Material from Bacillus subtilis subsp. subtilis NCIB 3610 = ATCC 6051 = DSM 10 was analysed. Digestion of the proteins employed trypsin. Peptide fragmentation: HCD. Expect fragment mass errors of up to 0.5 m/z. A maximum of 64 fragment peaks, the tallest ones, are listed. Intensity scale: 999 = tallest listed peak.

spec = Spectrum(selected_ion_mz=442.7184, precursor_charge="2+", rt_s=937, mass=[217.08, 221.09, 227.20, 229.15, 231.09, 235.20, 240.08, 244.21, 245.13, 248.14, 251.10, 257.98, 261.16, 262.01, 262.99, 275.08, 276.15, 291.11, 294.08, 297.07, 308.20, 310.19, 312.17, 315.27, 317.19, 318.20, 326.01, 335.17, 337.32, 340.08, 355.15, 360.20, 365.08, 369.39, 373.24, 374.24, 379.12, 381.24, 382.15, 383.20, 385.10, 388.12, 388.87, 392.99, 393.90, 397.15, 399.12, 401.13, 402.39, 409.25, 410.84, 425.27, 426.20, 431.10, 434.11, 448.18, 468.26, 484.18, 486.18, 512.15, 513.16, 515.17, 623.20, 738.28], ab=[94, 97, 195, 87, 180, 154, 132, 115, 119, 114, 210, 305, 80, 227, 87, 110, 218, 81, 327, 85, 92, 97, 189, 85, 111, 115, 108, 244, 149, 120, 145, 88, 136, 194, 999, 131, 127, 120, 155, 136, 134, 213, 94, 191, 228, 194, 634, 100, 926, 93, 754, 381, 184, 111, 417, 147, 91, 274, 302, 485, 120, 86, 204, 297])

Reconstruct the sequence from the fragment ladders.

The precursor, m/z 442.7184 with charge state 2+, has neutral mass 883.422 Da.

Reading from the C-terminal end, the y series starts at water plus a proton (19.018):
y2 276.15: +257.13 = a gap that may be A + W, or C(+57.02) + P, or E + K/Q, or R + T (this step gives no order)
y3 373.24: +97.09 = P
y4 486.18: +112.94 = L/I
y5 623.20: +137.02 = H
From: last y ion; to: whole peptide (MH+); difference: 261.23 = a gap that may be C(+57.02) + T, or F + N, or M(+15.99) + N (this step gives no order)

b ladder (N-terminus first), start = proton (1.007):
b2 262.01: +261.00 = a gap that may be C(+57.02) + T, or F + N, or M(+15.99) + N (this step gives no order)
b3 399.12: +137.11 = H
b4 512.15: +113.03 = L/I
b6 738.28: +226.13 = a gap that may be E + P, or L/I + L/I (this step gives no order)
Beyond the last b ion, up to the whole peptide (MH+, less water): 128.14 = K/Q

Joining the ladders at b 738.28 and y 276.15: 128.99 = E

So far the sequence reads {261.00}HLPE(K/Q), with masses in place of the unread parts. L is written for L/I.

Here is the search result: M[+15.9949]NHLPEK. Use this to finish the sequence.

261.00 Da is M[+15.9949]N, whose residues add up to 261.078.
Total: 883.422 Da calculated, 883.422 Da from the precursor.

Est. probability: 0.99
Peak assignments: y2 (276.15), y3 (373.24), y4 (486.18), y5 (623.20), b2 (262.01), b3 (399.12), b4 (512.15), b6 (738.28), y3-H2O (355.15), y4-H2O (468.26), b3-NH3 (382.15), prec-H2O^2 (434.11), y3 iso1 (374.24), b4 iso1 (513.16)